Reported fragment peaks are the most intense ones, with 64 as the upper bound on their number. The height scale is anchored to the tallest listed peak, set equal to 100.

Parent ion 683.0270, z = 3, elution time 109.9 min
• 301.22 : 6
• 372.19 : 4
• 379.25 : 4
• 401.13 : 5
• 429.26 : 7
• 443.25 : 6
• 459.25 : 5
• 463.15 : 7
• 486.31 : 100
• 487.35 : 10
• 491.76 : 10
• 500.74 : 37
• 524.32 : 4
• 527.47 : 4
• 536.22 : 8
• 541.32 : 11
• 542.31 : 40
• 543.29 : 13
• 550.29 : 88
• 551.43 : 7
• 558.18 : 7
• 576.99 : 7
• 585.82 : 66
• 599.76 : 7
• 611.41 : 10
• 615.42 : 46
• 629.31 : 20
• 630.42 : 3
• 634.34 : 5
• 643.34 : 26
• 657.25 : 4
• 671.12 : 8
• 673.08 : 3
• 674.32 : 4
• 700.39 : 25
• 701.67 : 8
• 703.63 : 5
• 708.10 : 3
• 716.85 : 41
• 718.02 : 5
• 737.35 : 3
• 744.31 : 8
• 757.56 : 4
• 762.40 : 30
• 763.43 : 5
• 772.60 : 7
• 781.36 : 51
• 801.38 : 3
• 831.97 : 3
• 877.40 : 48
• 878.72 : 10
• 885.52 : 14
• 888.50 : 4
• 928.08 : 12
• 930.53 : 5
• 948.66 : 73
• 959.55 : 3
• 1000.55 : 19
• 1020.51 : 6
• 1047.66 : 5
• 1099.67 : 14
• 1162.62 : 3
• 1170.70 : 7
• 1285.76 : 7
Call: [+229.1629]-AQISAGQDVADFEPTLR - secure, 99%
Modified residues: a TMT 6/10/11-plex tag on the N-terminus
Formula: C86[13C]4H144N23[15N]O30
Calculated mass: 2046.0585 Da
Error: +0.3 ppm
Explained intensity: 85%
Bonds covered: 13 of 16
Protein match: Nucleolar protein 58 (PAPYR_4660, A0ABQ8URK7)
Taxon: Paratrimastix pyriformis
Measured neutral mass: 2046.059 Da
Order not shown by the fragments: P14-R17
Interpreted peaks: y4+ 486.31; y5+ 615.42; y6+ 762.40; y7+ 877.40; y8+ 948.66; y9+ 1047.66; y10+ 1162.62; y12++ 674.32; b1+ 301.22; b2+ 429.26; b3+ 542.31; b4+ 629.31; b5+ 700.39; b6+ 757.56; b7+ 885.52; b8+ 1000.55; b8++ 500.74; b9+ 1099.67; b9++ 550.29; b10+ 1170.70; b10++ 585.82; b11+ 1285.76; b11++ 643.34; b12++ 716.85; b13++ 781.36; y3-NH3+ 372.19; b4-H2O+ 611.41; b8-H2O++ 491.76; b9-H2O++ 541.32; b11-H2O++ 634.34; b16-H2O++ 928.08; y14-H2O++ or y6-H2O+ 744.31; y4+ 13C 487.35; b3+ 13C 543.29; b4+ 13C 630.42; y6+ 13C 763.43

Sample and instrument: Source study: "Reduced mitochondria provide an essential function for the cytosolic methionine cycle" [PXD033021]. Source organism: Paratrimastix pyriformis. Experimental condition: material: cells; tmt channels: differential centrifugation subcellular fractions (LOPIT). The sample was digested using trypsin. Spectra were acquired by CID fragmentation; the instrument was Orbitrap Fusion. Fragments were measured at unit resolution, so match them within 0.5 m/z.